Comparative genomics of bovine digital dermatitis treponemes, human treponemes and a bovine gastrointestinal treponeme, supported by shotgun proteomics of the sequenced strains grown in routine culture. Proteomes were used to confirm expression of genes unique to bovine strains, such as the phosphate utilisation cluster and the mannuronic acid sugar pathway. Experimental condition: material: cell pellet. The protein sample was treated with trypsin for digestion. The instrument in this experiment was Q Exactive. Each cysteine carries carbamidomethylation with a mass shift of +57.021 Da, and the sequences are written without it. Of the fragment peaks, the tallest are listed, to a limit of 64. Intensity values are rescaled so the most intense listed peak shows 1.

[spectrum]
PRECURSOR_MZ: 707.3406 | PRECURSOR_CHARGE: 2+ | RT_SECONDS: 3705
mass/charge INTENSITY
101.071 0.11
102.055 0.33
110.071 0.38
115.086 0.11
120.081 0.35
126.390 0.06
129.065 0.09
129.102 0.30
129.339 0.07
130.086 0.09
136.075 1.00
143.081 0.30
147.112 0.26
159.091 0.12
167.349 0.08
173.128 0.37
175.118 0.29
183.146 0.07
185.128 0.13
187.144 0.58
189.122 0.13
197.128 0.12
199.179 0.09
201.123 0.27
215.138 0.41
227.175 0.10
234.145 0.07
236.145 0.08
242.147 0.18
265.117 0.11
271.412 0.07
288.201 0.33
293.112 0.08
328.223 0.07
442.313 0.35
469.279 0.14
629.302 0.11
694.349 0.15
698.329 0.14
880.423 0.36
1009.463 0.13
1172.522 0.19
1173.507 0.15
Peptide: AAVYEWYNELR
Probability: 99%
Alternatives: none
Chemical formula: C66H92N16O19
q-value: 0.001
From protein: N-acetyltransferase domain-containing protein (HMPREF9195_02208, A0AA87NNC4)
Location: 121-131
Neutral mass: 1412.667 Da
Order taken from the database: Y7-E9
Fragment assignments: 175.118 -> y1; 288.201 -> y2; 694.349 -> y5; 880.423 -> y6; 1009.463 -> y7; 1172.522 -> y8; 143.081 -> b2; 242.147 -> b3; 115.086 -> a2; 698.329 -> prec-18(2+); 102.055 -> imm E; 136.075 -> imm Y; 159.091 -> imm W